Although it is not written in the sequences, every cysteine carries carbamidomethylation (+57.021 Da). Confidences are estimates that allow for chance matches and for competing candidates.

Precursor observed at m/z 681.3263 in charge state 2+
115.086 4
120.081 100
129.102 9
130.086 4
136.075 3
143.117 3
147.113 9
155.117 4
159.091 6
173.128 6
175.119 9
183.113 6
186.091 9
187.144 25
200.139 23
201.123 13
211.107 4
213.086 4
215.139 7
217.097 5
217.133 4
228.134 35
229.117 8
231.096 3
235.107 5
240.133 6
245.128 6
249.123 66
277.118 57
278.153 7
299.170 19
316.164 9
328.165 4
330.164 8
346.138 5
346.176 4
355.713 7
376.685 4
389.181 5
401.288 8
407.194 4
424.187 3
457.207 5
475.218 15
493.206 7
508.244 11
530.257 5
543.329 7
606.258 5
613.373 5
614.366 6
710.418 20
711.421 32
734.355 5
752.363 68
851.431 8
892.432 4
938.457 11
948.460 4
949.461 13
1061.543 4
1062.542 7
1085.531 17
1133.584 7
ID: FEFSVPFTEMK
Conf.: confident, 99%
Bonds covered: 8 of 10 | From protein: Tenascin-X (TNXB, P22105) | Location: 4221-4231 | Species: Homo sapiens | Neutral mass: 1360.638 Da | Order taken from the database: F1-E2, P6-F7
Peak assignments: 120.081 imm. F, 129.102 y_1-H2O, 130.086 y_1-NH3, 147.113 y_1, 213.086 TE-H2O internal, 217.097 FS-H2O internal, 217.133 PF-CO internal, 231.096 TE internal, 235.107 FS internal, 245.128 PF internal, 249.123 a_2, 277.118 b_2, 278.153 y_2, 328.165 PFT-H2O internal, 346.176 PFT internal, 376.685 y_6 2+, 389.181 y_3-H2O, 407.194 y_3, 424.187 b_3, 475.218 PFTE internal, 493.206 b_4-H2O, 508.244 y_4, 606.258 PFTEM internal, 734.355 y_6-H2O, 752.363 y_6, 851.431 y_7, 938.457 y_8, 1085.531 y_9

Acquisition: Sample origin: Homo sapiens. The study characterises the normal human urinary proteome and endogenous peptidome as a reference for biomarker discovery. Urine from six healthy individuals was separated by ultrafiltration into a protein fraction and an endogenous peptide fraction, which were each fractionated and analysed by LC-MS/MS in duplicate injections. Conditions of this sample: material: urine; clinical group: healthy; extract: protein fraction (ultrafiltration retentate, digested); fraction: fraction 3-5; method: LC-MS/MS, Q Exactive. The fragments were produced by HCD.